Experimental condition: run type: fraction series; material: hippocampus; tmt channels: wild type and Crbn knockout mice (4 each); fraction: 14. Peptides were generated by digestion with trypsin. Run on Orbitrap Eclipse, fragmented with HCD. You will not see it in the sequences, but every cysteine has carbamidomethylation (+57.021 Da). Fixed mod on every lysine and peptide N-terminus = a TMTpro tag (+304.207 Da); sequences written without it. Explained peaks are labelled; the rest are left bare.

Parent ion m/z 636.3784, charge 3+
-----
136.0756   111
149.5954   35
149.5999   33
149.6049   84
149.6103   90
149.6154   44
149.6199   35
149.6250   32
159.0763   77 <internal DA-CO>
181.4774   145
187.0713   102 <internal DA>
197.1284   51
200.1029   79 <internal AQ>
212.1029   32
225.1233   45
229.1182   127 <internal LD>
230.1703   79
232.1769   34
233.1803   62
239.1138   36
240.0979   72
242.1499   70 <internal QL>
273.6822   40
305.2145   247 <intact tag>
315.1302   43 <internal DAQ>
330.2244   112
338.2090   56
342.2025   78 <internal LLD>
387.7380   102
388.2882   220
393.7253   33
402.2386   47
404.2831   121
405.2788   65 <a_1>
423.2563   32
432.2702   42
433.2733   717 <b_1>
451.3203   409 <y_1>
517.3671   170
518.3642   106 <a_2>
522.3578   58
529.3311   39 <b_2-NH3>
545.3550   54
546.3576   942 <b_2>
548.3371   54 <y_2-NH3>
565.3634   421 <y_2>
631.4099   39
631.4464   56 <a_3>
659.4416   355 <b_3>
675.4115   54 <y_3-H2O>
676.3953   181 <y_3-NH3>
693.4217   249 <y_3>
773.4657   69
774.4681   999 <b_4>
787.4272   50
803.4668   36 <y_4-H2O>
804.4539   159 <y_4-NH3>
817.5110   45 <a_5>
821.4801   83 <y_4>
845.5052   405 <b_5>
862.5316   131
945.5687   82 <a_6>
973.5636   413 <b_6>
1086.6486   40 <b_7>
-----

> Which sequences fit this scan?
QLLDAQLQQNK
Chance of being right: 99%

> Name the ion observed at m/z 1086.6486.
m/z 1086.6486 is assigned as b_7, that is, the first 7 residues (QLLDAQL), charge 1+.

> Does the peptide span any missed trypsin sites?
None.